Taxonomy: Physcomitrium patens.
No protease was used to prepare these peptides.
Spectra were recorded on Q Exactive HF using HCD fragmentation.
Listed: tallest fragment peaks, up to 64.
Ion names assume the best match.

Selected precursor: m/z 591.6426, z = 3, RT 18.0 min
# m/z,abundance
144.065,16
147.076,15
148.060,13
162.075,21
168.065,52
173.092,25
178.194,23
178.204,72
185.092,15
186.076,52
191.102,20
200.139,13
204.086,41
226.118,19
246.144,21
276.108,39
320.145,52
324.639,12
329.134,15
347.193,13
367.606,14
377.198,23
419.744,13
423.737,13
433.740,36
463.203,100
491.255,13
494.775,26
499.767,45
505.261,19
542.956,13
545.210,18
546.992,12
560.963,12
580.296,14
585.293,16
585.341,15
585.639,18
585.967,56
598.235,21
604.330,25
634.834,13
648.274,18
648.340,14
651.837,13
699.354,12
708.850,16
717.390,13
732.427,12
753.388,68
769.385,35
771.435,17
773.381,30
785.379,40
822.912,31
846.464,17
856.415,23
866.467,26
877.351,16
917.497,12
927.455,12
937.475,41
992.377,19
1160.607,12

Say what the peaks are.
m/z 147.08: y2+
m/z 505.26: y5+
m/z 604.33: y6+
m/z 732.43: y7+
m/z 846.46: y8+
m/z 423.74: y8++
m/z 917.50: y9+
m/z 494.78: y10++
m/z 651.84: y14++
m/z 773.38: y16++
m/z 822.91: y17++
m/z 785.38: b8+
m/z 856.42: b9+
m/z 927.46: b10+
m/z 634.83: b13++
m/z 585.64: p-H2O+++
m/z 585.97: p-NH3+++

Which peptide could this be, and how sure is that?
{"KVENAAGDAANKVKETAG": "confident"}

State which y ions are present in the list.
y2, y5, y6, y7, y8, y9, y10, y14, y16 and y17.

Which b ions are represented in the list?
b8, b9, b10 and b13.

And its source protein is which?
Uncharacterized protein (LOC112279820, A0A2K1KWK7), residues 67 to 84 (shared; other genes: 1).

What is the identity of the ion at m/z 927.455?
The ion b10+ gives the peak at m/z 927.455; it corresponds to the first 10 residues (KVENAAGDAA), charge 1+.